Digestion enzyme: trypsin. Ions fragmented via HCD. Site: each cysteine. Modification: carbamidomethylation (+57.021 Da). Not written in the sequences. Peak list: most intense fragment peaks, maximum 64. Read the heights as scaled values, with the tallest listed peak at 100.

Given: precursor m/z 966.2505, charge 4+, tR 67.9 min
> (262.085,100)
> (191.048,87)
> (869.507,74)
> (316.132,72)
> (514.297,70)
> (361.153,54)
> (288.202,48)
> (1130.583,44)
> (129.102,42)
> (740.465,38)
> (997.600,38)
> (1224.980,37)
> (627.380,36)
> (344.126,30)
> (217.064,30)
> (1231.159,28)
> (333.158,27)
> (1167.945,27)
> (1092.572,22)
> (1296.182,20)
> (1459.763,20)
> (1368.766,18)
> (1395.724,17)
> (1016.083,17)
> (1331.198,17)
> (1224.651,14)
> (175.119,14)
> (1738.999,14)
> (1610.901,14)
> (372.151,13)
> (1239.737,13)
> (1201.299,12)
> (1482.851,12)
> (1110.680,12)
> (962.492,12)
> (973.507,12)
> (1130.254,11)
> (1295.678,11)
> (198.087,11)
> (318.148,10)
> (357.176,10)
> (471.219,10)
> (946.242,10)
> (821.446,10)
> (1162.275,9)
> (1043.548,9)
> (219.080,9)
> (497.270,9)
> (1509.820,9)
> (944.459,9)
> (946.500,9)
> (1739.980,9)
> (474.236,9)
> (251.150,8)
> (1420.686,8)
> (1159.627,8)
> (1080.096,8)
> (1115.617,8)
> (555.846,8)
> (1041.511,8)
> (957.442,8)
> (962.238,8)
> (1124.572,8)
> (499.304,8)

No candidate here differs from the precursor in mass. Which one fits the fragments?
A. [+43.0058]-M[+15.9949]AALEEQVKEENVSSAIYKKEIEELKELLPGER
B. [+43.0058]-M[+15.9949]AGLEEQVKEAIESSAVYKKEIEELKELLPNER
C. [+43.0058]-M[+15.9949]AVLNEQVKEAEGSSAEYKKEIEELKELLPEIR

C ([+43.0058]-M[+15.9949]AVLNEQVKEAEGSSAEYKKEIEELKELLPEIR). The counts of b and y ions that match are 5 for A, 5 for B and 30 for C.

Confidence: near certain
Labelled peaks: y1+ at 175.119; b1+ at 191.048; b2-CH4SO+ at 198.087; b2+ at 262.085; y2+ at 288.202; a3+ at 333.158; int(LNE) at 357.176; b3+ at 361.153; int(NEQ) at 372.151; int(NEQV) at 471.219; b4+ at 474.236; y4-NH3+ at 497.270; y8++ at 499.304; y4+ at 514.297; y9++ at 555.846; y5+ at 627.380; y6+ at 740.465; y7+ at 869.507; y25+++ at 973.507; y8+ at 997.600; b27+++ at 1041.511; y17++ at 1080.096; y9+ at 1110.680; y18++ at 1115.617; y29+++ at 1130.254; y30+++ at 1167.945; y32+++ at 1224.651; y32+++ iso1 at 1224.980; y21++ at 1231.159; y10+ at 1239.737; y22++ at 1295.678; y22++ iso1 at 1296.182; y23++ at 1331.198; y11+ at 1368.766; y24++ at 1395.724; y25++ at 1459.763; y13+ at 1610.901; y14+ at 1738.999